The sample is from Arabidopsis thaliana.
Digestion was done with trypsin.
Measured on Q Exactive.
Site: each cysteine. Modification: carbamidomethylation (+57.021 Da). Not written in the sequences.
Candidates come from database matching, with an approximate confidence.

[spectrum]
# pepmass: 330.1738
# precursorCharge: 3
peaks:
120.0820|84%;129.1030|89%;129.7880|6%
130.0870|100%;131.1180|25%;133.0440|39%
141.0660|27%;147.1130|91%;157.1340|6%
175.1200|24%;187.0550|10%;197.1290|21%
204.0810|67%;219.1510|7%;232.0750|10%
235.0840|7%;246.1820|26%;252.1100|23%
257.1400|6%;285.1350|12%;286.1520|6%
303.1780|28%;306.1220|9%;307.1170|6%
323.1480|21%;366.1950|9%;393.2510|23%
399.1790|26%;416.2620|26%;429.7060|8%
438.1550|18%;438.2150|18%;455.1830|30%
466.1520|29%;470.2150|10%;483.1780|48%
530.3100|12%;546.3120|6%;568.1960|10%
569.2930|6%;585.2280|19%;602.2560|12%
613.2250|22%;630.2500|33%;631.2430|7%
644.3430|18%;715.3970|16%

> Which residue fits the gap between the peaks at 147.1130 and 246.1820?
A difference of 99.0690 is observed; it matches valine (V), residue mass 99.0684.

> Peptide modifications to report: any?
The answer is no.

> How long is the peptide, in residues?
The peptide has 8 residues.

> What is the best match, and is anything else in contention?
ICANHFVK (high)

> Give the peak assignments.
y1 at 147.1130, y2 at 246.1820, y3 at 393.2510, y3^2 at 197.1290, y4 at 530.3100, y6 at 715.3970, y7^2 at 438.2150, y1-18 at 129.1030, y1-17 at 130.0870, y7-17^2 at 429.7060, int ANH at 323.1480, int NHF at 399.1790, int ANHF at 470.2150, int CANH at 483.1780, immonium F at 120.0820, immonium C(cam) at 133.0440

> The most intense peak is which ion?
Ion: y1-17. m/z: 130.0870. Corresponds to the last residue (K), charge 1+ after loss of ammonia.

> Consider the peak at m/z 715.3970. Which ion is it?
The ion observed at m/z 715.3970 is y6. It represents the last 6 residues (ANHFVK), charge 1+.